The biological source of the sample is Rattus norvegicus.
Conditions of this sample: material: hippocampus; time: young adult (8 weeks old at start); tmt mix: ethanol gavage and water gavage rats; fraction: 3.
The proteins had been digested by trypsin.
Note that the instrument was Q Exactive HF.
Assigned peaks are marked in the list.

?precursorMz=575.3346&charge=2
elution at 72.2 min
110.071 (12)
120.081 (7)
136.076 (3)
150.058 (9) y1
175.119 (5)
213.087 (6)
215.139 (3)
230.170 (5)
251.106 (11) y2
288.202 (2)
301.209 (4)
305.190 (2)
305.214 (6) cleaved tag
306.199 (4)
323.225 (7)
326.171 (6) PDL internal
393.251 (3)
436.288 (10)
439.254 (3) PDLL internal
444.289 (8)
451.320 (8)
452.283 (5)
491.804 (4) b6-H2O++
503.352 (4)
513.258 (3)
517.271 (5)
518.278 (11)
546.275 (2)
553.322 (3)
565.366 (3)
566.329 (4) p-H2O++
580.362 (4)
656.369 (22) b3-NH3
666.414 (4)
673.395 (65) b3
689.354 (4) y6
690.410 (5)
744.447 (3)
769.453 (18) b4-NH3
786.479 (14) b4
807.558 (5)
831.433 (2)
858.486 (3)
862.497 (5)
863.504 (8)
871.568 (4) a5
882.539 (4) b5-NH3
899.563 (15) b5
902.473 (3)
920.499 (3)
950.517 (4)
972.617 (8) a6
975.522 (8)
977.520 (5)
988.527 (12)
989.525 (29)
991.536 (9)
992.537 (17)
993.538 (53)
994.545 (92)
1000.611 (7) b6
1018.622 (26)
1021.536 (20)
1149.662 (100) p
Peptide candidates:
  [TMTpro]-RPDLLTM (strong, 95%)
Mods: a TMTpro tag on the N-terminus; Calculated mass: 1148.6548 Da; Mass error: -0.2 ppm; Share of listed intensity explained: 41%; Order taken from the database: P2-D3